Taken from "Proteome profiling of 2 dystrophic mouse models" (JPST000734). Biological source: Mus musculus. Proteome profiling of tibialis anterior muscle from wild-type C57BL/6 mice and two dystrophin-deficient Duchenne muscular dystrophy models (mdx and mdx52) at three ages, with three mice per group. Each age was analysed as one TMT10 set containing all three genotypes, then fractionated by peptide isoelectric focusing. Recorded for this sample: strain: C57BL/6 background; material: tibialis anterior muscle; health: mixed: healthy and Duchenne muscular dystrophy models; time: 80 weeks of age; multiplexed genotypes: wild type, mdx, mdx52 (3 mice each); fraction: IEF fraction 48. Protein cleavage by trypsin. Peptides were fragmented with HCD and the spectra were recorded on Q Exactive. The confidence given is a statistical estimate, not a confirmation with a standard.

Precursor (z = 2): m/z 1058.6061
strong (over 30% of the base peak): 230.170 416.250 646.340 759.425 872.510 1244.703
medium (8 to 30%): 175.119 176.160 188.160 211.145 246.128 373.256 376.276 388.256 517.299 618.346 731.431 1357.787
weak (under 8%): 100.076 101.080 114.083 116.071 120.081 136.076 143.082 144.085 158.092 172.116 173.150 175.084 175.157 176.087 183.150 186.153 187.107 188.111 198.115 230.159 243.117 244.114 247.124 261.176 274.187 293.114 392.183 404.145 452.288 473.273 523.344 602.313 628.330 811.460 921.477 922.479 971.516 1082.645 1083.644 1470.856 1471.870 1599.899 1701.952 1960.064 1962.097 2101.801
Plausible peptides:
* [TMT6plex]-WTELLPLIQQYEVVR: 99%
Formula: C97[13C]4H159N22[15N]O26
Calculated mass: 2115.1931 Da
Error: +2.1 ppm
Explained intensity: 74%
Backbone bonds with an ion: 10 of 14
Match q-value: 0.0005
From protein: Ribonuclease inhibitor (Rnh1, Q91VI7)
Location: 15-29
Protein's organism: Mus musculus
Measured neutral mass: 2115.198 Da
Ions assigned: [(136.076, "Imm-Y"), (158.092, "y1-NH3"), (175.119, "y1"), (183.150, "int(LP-CO)"), (211.145, "int(LP)"), (230.170, "intact tag"), (274.187, "y2"), (293.114, "int(YE)"), (373.256, "y3"), (388.256, "a1"), (392.183, "int(YEV)"), (416.250, "b1"), (452.288, "int(PLIQ)"), (517.299, "b2"), (618.346, "a3"), (628.330, "b3-H2O"), (646.340, "b3"), (731.431, "a4"), (759.425, "b4"), (872.510, "b5"), (921.477, "y7"), (922.479, "y7 isotope"), (1082.645, "b7"), (1083.644, "b7 isotope"), (1244.703, "y10"), (1357.787, "y11"), (1470.856, "y12"), (1599.899, "y13")]